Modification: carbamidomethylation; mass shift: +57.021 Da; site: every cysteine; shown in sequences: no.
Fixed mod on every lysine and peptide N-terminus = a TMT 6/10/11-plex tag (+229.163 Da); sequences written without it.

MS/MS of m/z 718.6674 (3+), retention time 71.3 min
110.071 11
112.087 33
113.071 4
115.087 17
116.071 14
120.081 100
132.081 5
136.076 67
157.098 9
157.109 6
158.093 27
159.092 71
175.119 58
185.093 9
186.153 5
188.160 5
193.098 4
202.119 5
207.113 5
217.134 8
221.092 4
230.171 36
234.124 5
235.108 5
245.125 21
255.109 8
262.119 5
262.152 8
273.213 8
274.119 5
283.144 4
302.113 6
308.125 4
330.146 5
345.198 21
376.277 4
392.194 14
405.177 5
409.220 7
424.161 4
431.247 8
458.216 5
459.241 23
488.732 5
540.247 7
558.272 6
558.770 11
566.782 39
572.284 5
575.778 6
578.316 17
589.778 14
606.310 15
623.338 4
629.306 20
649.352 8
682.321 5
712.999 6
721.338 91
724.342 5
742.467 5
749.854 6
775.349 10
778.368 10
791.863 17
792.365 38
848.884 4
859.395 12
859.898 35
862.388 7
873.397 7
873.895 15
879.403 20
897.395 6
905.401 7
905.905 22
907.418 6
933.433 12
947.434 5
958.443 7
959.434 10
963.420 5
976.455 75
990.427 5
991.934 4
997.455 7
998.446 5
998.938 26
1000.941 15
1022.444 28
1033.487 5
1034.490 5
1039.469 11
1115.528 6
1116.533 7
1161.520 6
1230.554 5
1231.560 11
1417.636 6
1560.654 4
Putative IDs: {"DNFDWDRPSYGYFSR": "99%"}
PTMs: only the fixed ones | Monoisotopic mass: 2152.9806 Da | Error: -0.1 ppm | Bonds covered: 14 of 14 | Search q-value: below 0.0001 | Residues the ladder does not order: none
Annotated peaks: imm(R-NH3) at 112.087; imm(F) at 120.081; imm(Y) at 136.076; internal-PS-CO at 157.098; y1-H2O at 157.109; y1-NH3 at 158.093; imm(W) at 159.092; y1 at 175.119; internal-PS at 185.093; internal-YG-CO at 193.098; internal-FS-CO at 207.113; internal-YG at 221.092; whole tag at 230.171; internal-NF-CO at 234.124; internal-FS at 235.108; y2-NH3 at 245.125; internal-NF at 262.119; y2 at 262.152; internal-DW-CO at 274.119; internal-DW at 302.113; internal-SYG at 308.125; b1 at 345.198; y3-NH3 at 392.194; internal-PSYG at 405.177; y3 at 409.220; a2 at 431.247; internal-WDR at 458.216; b2 at 459.241; y8++ at 488.732; y9-NH3++ at 558.272; y9++ at 566.782; y4 at 572.284; a3 at 578.316; b7++ at 589.778; b3 at 606.310; y5 at 629.306; precursor-NH3+++ at 712.999; b4 at 721.338; y6-NH3 at 775.349; b11++ at 791.863; y6 at 792.365; b12++ at 873.397; y7 at 879.403; y14++ at 905.401; b5 at 907.418; y8-H2O at 958.443; y8-NH3 at 959.434; y8 at 976.455; b6 at 1022.444; y9-NH3 at 1115.528; y9-NH3 isotope at 1116.533; b7-NH3 at 1161.520; y10-NH3 at 1230.554

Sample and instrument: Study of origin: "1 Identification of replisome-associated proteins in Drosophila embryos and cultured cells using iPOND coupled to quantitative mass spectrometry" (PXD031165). The biological source of the sample is Drosophila melanogaster. Conditions of this sample: extract: iPOND streptavidin pull-down of EdU-labelled nascent chromatin; multiplexed conditions: EdU pulse and thymidine chase replicates. The digesting enzyme was trypsin. The fragmentation method was HCD.